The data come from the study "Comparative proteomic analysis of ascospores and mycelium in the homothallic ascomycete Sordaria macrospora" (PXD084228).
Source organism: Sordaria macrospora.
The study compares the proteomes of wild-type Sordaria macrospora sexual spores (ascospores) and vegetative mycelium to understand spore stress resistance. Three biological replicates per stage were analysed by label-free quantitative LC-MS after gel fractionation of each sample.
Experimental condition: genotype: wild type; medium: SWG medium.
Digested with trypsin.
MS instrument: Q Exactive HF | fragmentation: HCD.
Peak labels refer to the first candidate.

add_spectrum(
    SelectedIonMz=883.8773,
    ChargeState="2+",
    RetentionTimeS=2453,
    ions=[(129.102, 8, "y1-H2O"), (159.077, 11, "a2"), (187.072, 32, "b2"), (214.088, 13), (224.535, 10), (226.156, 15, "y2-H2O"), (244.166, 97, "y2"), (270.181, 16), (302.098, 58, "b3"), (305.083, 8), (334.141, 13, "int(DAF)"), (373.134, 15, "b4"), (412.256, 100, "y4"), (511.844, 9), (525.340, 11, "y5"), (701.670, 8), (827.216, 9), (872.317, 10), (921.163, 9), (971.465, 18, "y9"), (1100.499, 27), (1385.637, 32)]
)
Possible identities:
  DADAFM[Oxidation]ESDDEIPAPK | 0.99
Chemical formula: C74H111N17O31S | Monoisotopic mass: 1765.7353 Da | Precursor mass error: +2.7 ppm | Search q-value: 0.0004 | Species: Sordaria macrospora | Neutral mass: 1765.740 Da